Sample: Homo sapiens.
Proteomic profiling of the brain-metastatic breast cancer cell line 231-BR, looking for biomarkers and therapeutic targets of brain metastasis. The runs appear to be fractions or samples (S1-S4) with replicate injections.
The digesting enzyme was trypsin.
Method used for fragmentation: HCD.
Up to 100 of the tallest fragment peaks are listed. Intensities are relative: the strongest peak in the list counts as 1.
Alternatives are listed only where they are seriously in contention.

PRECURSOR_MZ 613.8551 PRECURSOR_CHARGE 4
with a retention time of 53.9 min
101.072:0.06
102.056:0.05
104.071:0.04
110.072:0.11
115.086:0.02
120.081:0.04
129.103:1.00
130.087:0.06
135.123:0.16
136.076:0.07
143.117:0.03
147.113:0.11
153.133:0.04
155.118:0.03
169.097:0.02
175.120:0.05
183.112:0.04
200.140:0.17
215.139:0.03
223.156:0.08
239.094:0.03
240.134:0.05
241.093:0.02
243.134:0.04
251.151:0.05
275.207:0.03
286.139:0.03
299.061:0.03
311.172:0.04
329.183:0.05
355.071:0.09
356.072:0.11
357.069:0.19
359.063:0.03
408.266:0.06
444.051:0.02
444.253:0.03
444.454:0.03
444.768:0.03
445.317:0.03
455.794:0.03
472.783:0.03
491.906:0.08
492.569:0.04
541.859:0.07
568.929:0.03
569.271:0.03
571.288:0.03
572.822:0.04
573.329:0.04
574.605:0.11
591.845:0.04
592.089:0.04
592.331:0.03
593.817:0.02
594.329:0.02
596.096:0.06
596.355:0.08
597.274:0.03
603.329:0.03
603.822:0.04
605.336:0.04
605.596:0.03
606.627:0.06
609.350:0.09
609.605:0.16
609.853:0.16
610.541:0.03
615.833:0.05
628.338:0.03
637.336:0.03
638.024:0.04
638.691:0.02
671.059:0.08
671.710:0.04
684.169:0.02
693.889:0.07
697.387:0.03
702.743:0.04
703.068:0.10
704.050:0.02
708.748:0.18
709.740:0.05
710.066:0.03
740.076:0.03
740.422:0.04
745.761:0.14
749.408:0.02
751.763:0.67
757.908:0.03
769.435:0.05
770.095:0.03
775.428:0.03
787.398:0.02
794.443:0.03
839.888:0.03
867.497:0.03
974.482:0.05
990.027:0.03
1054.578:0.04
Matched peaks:
mz,ion
147.113,y1
275.207,y2
408.266,y6(2+)
472.783,y7(2+)
572.822,y9(2+)
637.336,y10(2+)
693.889,y11(2+)
757.908,y12(2+)
638.024,y15(3+)
671.059,y16(3+)
708.748,y17(3+)
751.763,y18(3+)
794.443,y19(3+)
596.096,y19(4+)
200.140,b2
329.183,b3
769.435,b19(3+)
129.103,y1-H2O
130.087,y1-NH3
628.338,y10-H2O(2+)
749.408,y12-NH3(2+)
183.112,b2-NH3
311.172,b3-H2O
609.350,precursor-H2O(4+)
609.605,precursor-NH3(4+)
101.072,imm Q
102.056,imm E
609.853,precursor-NH3(4+) isotope
Leading candidate: AKELVRQLQLEAEEQRKQKK, 0.99
Mods: none
Formula: C105H186N34O33
From protein: Leucine-rich repeat-containing protein 47 (LRRC47, Q8N1G4)
Order not shown by the fragments: R6-L8, A12-E13, Q15-Q18